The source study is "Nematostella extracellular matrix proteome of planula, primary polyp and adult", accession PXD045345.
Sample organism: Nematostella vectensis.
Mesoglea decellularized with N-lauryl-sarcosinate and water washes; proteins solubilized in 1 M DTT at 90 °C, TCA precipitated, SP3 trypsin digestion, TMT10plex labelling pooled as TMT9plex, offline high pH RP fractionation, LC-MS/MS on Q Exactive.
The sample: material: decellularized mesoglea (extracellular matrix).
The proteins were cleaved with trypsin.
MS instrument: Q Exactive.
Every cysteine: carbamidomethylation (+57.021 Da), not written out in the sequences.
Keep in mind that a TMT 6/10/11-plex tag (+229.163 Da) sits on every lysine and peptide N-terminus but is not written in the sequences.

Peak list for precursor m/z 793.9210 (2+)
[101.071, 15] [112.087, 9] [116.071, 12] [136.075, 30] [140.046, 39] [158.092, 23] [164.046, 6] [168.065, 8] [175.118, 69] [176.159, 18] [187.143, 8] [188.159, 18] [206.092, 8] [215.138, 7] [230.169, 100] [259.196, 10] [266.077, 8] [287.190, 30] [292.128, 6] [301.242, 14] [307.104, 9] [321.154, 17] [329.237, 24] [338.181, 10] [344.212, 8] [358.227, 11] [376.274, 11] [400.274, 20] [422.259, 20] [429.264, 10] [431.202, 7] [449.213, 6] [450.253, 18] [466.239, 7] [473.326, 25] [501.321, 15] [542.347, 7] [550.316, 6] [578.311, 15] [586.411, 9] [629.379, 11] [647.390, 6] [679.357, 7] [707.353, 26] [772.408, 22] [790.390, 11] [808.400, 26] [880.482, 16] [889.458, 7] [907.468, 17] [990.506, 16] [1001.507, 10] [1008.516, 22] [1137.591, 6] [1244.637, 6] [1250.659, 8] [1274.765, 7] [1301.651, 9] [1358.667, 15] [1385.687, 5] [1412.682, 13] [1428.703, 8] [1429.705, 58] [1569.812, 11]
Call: GYQETVTIQYR
Match probability: 99%
Modified residues: only the fixed ones
Formula: C68[13C]4H112N17[15N]O22
Theoretical neutral mass: 1585.8303 Da
Share of listed intensity explained: 52%
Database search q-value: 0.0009
Order taken from the database: none
Interpreted peaks:
230.169: whole tag
175.118: y1
287.190: b1
136.075: immonium Y
808.400: b5
707.353: b4
158.092: y1-NH3
1008.516: b7
422.259: a2
450.253: b2
321.154: y2-NH3
907.468: b6
990.506: b7-H2O
880.482: y7
578.311: b3
101.071: immonium Q
790.390: b5-H2O
338.181: y2
259.196: a1
112.087: immonium R-NH3
466.239: y3
679.357: a4
889.458: b6-H2O
449.213: y3-NH3
550.316: a3
1137.591: y9